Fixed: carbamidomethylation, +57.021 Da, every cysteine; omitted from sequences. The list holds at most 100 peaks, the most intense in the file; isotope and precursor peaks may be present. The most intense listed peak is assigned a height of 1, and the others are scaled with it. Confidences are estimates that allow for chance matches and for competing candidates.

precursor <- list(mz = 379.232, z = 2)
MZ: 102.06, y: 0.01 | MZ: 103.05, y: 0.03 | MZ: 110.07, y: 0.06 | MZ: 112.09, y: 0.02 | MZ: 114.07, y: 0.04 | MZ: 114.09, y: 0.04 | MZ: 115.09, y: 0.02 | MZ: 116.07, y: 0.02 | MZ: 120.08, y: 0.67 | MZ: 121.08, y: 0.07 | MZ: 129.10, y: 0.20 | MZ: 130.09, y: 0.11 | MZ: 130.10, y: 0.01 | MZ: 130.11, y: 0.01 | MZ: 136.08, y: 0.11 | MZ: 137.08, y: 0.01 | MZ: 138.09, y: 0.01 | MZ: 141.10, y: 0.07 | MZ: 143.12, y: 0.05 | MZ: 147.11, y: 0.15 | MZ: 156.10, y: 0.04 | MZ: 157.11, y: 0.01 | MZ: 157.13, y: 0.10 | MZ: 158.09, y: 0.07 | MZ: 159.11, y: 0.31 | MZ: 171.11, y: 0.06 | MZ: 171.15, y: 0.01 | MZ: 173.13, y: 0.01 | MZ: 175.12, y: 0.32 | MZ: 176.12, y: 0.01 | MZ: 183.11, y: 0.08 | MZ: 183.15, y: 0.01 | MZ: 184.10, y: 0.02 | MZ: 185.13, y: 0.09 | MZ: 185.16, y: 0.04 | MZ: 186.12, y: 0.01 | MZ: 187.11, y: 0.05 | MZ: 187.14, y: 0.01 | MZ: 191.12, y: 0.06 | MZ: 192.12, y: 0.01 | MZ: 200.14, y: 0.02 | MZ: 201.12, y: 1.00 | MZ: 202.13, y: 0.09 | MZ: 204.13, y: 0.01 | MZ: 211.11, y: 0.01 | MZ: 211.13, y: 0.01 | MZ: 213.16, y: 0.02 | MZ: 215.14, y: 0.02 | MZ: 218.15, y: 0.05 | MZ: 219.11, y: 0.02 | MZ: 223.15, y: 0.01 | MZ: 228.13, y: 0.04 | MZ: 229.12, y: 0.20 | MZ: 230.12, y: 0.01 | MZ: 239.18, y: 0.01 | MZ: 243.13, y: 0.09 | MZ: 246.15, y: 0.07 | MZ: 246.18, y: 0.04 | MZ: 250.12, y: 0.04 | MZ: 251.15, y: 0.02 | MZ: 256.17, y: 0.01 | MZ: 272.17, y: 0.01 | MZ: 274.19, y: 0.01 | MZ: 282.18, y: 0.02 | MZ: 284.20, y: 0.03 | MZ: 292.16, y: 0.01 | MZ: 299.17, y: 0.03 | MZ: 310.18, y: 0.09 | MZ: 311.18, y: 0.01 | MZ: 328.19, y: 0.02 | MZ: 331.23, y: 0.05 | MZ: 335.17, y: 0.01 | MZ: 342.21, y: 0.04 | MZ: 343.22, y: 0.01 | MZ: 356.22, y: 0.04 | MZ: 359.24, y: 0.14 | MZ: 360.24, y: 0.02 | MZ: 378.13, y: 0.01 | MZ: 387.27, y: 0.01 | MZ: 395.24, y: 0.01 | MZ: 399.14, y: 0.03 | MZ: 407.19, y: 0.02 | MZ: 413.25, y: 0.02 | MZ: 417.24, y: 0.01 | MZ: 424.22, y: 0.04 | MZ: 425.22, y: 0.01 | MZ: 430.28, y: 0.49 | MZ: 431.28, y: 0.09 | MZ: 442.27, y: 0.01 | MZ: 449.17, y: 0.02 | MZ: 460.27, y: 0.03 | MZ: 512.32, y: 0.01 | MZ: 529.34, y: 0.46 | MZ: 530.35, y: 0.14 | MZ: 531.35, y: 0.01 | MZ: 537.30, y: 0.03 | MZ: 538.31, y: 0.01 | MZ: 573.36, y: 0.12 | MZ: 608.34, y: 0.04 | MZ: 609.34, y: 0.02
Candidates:
  DLVAIAR - 99%
Elemental formula: C33H60N10O10
Explained intensity: 53%
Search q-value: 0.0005
Protein match: T-complex protein 1 subunit beta (NCU02207, Q7S465)
Organism: Neurospora crassa
Residues the ladder does not order: D1-L2
Peak assignments: 112.09 (imm. R-NH3), 143.12 (internal VA-CO), 157.11 (y1-H2O), 157.13 (internal AI-CO), 158.09 (y1-NH3), 171.11 (internal VA), 175.12 (y1), 176.12 (y1 M+1), 185.13 (internal AI), 185.16 (internal LV-CO), 201.12 (a2), 202.13 (a2 M+1), 211.11 (b2-H2O), 213.16 (internal LV), 229.12 (b2), 230.12 (b2 M+1), 246.15 (y2), 256.17 (internal AIA), 284.20 (internal LVA), 310.18 (b3-H2O), 311.18 (b3-H2O M+1), 328.19 (b3), 342.21 (y3-NH3), 343.22 (y3-NH3 M+1), 359.24 (y3), 360.24 (y3 M+1), 413.25 (y4-NH3), 430.28 (y4), 431.28 (y4 M+1), 529.34 (y5), 530.35 (y5 M+1), 531.35 (y5 M+2)

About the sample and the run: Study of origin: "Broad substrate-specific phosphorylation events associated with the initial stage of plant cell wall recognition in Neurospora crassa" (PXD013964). The sample was sourced from Neurospora crassa. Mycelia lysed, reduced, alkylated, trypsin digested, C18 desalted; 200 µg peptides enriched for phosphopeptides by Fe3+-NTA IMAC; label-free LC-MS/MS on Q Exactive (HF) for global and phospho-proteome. Sample details: strain: FGSC 2489; genotype: wild type; medium: Vogel's salts, pre-grown on 2% sucrose; treatment: glucomannodextrins; dose: 2 mM; time: 2 minute. Digestion of the proteins employed trypsin.